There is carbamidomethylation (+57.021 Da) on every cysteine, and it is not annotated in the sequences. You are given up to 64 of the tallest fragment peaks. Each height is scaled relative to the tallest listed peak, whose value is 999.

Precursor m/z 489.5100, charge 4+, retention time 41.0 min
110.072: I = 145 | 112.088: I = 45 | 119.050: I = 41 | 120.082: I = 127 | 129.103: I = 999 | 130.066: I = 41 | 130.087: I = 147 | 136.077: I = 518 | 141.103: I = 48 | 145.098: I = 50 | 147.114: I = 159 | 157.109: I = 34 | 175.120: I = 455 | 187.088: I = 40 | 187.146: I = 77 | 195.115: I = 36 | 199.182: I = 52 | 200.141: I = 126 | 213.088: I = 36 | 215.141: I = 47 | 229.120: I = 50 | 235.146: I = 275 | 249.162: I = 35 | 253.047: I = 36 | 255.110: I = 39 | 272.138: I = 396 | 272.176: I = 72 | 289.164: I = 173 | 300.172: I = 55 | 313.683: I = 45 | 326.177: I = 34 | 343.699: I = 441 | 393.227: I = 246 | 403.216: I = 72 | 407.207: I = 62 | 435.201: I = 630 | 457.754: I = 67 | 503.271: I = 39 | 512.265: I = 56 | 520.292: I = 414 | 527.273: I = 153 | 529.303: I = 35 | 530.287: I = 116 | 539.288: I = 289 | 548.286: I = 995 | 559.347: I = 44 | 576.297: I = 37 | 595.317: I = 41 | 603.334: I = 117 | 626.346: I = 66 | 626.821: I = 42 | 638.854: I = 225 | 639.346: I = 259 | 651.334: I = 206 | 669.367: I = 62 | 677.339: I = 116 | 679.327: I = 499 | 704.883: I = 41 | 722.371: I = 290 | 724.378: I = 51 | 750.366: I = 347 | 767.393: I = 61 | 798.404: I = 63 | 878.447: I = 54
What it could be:
#1 RDYIMAKYVEHRFAR (99%)
Mods: none; Calculated mass: 1953.9996 Da; Precursor error: +5.8 ppm; Matched intensity: 66%; Bond coverage: 10 of 14; Protein match: Arf-GAP with SH3 domain, ANK repeat and PH domain-containing protein 3 (ASAP3, Q8TDY4); Residues: 528-542; Protein's organism: Homo sapiens; Measured neutral mass: 1954.011 Da; Residues whose order the peaks leave open: R1-D2, V9-E10, H11-R12, F13-A14
Peak assignments: 175.120 -> y1 | 393.227 -> y3 | 343.699 -> y5++ | 457.754 -> y7++ | 539.288 -> y8++ | 603.334 -> y9++ | 638.854 -> y10++ | 272.138 -> b2 | 435.201 -> b3 | 548.286 -> b4 | 679.327 -> b5 | 750.366 -> b6 | 157.109 -> y1-H2O | 669.367 -> y5-NH3 | 798.404 -> y6-NH3 | 530.287 -> y8-H2O++ | 255.110 -> b2-NH3 | 512.265 -> b8-H2O++ | 407.207 -> a3 | 520.292 -> a4 | 651.334 -> a5 | 722.371 -> a6 | 200.141 -> AK internal | 229.120 -> VE internal | 110.072 -> immonium H | 112.088 -> immonium R-NH3 | 120.082 -> immonium F | 136.077 -> immonium Y

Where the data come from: This one is from Homo sapiens. For digestion, trypsin was used. Fragmentation technique: HCD.